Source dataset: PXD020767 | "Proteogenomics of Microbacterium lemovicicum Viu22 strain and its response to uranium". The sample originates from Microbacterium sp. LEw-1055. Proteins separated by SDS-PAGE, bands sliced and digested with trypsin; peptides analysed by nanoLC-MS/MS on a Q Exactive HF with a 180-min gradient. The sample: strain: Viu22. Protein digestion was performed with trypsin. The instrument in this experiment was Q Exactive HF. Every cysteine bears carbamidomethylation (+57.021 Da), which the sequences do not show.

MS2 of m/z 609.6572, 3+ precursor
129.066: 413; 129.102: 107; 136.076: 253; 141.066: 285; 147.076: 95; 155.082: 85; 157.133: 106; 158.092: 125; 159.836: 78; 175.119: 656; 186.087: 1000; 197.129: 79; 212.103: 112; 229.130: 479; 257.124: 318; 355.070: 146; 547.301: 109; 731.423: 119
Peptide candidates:
1) AGGALSGVRPDDLAAVAMR (prob. 90%)
Modifications: none
Calculated monoisotopic mass: 1825.9469 Da
Mass error: +1.6 ppm
Intensity explained: 71%
Backbone bonds with an ion: 6 of 18
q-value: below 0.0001
Measured neutral mass: 1825.950 Da
Residues whose order the peaks leave open: A1-G2, L5-D12, L13-A14, A15-M18
Peak assignments: b2+ at 129.07, a3+ at 158.09, y1+ at 175.12, b3+ at 186.09, a4+ at 229.13, b4+ at 257.12, y5+ at 547.30, y7+ at 731.42